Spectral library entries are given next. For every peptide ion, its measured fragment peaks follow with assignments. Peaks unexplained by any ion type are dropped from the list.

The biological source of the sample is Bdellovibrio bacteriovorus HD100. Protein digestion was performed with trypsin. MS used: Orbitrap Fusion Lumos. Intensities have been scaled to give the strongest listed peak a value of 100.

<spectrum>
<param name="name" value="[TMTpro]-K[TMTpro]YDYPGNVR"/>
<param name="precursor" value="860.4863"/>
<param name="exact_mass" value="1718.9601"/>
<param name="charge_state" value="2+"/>
<x>305.22 542.30 589.84 705.37 723.90 737.51 851.48 851.97 983.46 1015.60 1178.68</x>
<abundance>4 12 5 100 10 6 4 17 5 34 5</abundance>
<ann>"intact tag" "y5" "b4(2+)" "y6" "b7(2+)" "b1" "prec-H2O(2+)" "prec-NH3(2+)" "y8" "b3" "b4"</ann>
</spectrum>
Conf.: good

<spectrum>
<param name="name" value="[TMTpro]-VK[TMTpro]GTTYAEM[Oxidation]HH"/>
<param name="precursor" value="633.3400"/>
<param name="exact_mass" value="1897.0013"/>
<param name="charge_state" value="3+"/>
<x>110.07 156.08 275.13 305.21 548.36 612.01 629.88 665.40 729.92 803.44 871.98</x>
<abundance>75 82 31 34 26 51 38 34 100 32 17</abundance>
<ann>"Imm-H" "y1" "y2-H2O" "intact tag" "b5(2+)" "prec-CH4SO(3+)" "b6(2+)" "b7(2+)" "b8(2+)" "b9(2+)" "b10(2+)"</ann>
</spectrum>
Conf.: firm